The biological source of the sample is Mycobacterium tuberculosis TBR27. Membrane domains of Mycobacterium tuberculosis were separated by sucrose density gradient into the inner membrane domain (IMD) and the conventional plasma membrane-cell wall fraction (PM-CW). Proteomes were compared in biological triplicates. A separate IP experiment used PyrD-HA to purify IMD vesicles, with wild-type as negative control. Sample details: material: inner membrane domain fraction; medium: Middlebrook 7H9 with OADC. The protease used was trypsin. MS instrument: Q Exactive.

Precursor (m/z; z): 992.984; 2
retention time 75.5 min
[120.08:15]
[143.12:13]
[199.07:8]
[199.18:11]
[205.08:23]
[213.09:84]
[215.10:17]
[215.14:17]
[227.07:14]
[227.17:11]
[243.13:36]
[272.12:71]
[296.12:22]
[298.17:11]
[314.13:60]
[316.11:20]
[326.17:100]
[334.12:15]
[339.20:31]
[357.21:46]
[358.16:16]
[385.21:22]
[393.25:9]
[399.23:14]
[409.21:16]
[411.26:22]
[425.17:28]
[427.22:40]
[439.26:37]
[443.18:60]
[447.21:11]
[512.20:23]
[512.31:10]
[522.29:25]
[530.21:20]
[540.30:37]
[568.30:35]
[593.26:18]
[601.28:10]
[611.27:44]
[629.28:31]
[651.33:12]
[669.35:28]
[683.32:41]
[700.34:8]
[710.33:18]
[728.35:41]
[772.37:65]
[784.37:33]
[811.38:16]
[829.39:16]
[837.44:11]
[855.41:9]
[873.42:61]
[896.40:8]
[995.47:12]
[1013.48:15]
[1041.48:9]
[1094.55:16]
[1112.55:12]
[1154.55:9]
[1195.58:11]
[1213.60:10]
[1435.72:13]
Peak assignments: 205.08 -> y(2) +DA | 334.12 -> y(3) +E | 447.21 -> y(4) +L | 772.37 -> y(7) +PDL | 873.42 -> y(8) +T | 215.10 -> b(2) +VD | 272.12 -> b(3) +G | 385.21 -> b(4) +I | 1013.48 -> b(10) | 1112.55 -> b(11) +V | 1213.60 -> b(12) +T | 316.11 -> y(3)-H2O | 855.41 -> y(8)-H2O | 896.40 -> b(9)-H2O | 995.47 -> b(10)-H2O | 1195.58 -> b(12)-H2O | 357.21 -> a(4) | 296.12 -> PDT-H2O internal | 298.17 -> VTP internal | 314.13 -> PDT internal | 326.17 -> IPD internal | 358.16 -> LED internal | 427.22 -> IPDT internal | 439.26 -> PDLL internal | 443.18 -> PDTE internal | 530.21 -> PDTES internal | 568.30 -> PDLLE internal | 629.28 -> PDTESV internal | 683.32 -> PDLLED internal
Putative peptide: VDGIPDTESVVTPDLLEDA, 99%
Calculated mass: 1983.9524 Da | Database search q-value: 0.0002 | Protein: Probable cell division protein WhiA (whiA, P9WF45) | Protein positions: 309-327 | Organism: Mycobacterium tuberculosis | Neutral mass: 1983.953 Da